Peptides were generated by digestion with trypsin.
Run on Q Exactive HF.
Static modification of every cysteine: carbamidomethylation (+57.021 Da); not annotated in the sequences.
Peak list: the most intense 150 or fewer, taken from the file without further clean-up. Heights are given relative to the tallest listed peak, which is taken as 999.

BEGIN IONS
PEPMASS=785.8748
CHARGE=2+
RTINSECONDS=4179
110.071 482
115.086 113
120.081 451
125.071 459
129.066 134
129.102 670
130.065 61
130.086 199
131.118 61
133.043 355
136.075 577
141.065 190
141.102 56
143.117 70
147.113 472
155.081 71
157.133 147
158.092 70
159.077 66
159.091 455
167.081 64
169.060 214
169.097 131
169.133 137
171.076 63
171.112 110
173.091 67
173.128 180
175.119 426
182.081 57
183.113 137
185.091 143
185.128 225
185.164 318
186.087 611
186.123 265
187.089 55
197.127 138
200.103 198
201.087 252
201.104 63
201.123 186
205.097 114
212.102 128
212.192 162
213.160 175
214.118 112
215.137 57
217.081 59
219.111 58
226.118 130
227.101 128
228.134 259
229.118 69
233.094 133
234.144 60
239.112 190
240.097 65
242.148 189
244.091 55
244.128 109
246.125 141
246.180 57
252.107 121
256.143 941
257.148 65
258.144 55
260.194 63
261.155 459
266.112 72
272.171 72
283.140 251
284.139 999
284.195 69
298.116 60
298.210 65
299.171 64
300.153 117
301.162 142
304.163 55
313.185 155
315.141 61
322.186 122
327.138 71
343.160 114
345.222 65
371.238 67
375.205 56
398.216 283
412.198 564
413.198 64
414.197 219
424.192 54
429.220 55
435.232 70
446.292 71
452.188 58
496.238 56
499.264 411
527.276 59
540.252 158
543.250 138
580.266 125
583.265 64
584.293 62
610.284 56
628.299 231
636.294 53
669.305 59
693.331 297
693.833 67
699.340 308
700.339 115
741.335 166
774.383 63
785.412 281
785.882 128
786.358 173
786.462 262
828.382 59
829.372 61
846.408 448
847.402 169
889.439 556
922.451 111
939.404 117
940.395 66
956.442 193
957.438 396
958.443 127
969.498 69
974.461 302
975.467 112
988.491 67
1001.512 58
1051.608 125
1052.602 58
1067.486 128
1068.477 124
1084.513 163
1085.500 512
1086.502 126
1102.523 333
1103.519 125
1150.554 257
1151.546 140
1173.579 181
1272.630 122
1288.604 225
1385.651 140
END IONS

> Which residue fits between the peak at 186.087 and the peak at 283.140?
Gap: 97.053 | Match: proline (P) | Residue mass: 97.053

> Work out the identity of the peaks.
y1 +K (147.113), y2 +N (261.155), y3 +H (398.216), y4 +T (499.264), y5 +E (628.299), y6 +A (699.340), y7 +F (846.408), y8 +Q (974.461), y9 +Q (1102.523), y10 +W (1288.604), y11 +P (1385.651), y11^2+ (693.331), b2 +AN (186.087), b3 +P (283.140), y1-H2O (129.102), y1-NH3 (130.086), y2-NH3 (244.128), y8-NH3 (957.438), y9-H2O (1084.513), y9-NH3 (1085.500), y9-NH3^2+ (543.250), y10-NH3^2+ (636.294), b2-NH3 (169.060), b3-NH3 (266.112), b4-NH3 (452.188), a2 (158.092), internal PWQ (412.198), internal PWQQ (540.252), H immonium (110.071), F immonium (120.081), W immonium (159.091), b2 iso1 (187.089), internal PWQ iso1 (413.198), y11^2+ iso1 (693.833), y6 iso1 (700.339), y8-NH3 iso1 (958.443), y8 iso1 (975.467), y9-NH3 iso1 (1086.502), y9 iso1 (1103.519)

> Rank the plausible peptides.
ANPWQQFAETHNK
Certainty: 0.99

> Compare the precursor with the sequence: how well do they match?
We calculate m/z 785.8735, so the error is +1.7 ppm.

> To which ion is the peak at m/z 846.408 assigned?
The signal at m/z 846.408 is annotated y7: the last 7 residues (FAETHNK), charge 1+.

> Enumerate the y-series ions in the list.
y1, y2, y3, y4, y5, y6, y7, y8, y9, y10 and y11.